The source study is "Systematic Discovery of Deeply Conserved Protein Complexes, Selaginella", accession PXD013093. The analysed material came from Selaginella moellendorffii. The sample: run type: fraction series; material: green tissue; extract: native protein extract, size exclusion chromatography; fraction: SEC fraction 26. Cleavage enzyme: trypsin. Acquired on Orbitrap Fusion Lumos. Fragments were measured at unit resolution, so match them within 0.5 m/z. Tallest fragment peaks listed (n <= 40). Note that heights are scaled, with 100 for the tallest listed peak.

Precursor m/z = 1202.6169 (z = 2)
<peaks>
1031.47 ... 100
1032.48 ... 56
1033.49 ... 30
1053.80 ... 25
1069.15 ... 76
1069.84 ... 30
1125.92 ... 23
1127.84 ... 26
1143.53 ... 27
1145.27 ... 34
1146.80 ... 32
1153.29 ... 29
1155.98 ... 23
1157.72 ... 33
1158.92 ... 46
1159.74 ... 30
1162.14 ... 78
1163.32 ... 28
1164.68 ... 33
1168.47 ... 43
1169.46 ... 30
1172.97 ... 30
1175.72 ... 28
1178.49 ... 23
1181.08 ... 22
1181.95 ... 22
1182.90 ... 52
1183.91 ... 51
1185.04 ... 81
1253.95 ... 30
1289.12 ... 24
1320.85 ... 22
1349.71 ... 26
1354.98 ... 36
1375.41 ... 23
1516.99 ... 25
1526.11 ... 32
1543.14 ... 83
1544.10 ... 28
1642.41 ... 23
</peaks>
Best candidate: VQEFASTVTSTAGSTYTVVSGALK
Confidence: high, 90%
Modifications: none
Calculated monoisotopic mass: 2403.2169 Da
Error: +1.0 ppm
Explained intensity: 20%
Backbone bonds with an ion: 6 of 23
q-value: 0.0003
Precursor neutral mass: 2403.219 Da
Order not fixed by the main ion series: Q2-V8, T9-S10, S14-K24
Peaks accounted for: y11 1125.92 | y23^2 1153.29 | y12 1182.90 | y13 1253.95 | b14-NH3 1349.71 | y14 1354.98 | y16 1543.14 | y16 iso1 1544.10